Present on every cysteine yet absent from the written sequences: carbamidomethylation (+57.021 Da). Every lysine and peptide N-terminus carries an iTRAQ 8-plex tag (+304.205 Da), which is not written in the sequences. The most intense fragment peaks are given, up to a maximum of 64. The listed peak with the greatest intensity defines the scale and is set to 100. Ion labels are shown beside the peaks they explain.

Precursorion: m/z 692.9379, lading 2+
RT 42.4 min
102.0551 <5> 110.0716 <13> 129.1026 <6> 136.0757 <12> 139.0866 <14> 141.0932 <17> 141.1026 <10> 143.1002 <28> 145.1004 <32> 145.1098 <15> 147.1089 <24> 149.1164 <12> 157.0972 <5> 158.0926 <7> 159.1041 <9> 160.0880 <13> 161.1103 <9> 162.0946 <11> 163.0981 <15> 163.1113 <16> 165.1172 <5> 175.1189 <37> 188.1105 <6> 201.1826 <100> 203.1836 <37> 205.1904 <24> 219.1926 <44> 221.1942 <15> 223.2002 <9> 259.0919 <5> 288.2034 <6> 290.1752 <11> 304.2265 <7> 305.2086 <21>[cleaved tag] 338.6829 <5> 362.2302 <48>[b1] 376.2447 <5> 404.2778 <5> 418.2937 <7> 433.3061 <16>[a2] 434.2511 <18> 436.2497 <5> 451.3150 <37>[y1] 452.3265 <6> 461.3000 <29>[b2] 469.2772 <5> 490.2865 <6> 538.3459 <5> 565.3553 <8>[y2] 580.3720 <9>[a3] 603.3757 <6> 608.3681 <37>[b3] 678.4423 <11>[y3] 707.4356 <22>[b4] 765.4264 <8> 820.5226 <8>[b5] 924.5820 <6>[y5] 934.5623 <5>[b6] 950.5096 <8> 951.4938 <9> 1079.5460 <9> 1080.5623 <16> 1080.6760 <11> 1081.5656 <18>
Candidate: GVFVLNK [very strong, 99%]
Mods: only the fixed ones
Formula: C51[13C]14H109N15[15N]2O15
Calculated monoisotopic mass: 1383.8699 Da
Bond coverage: 6 of 6
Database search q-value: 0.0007
Observed mass: 1383.861 Da
Stretches of unproven order: none

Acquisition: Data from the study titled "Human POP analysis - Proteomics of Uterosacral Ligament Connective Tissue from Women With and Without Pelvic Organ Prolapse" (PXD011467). The sample derives from Homo sapiens. Protease: trypsin. Measured on Q Exactive.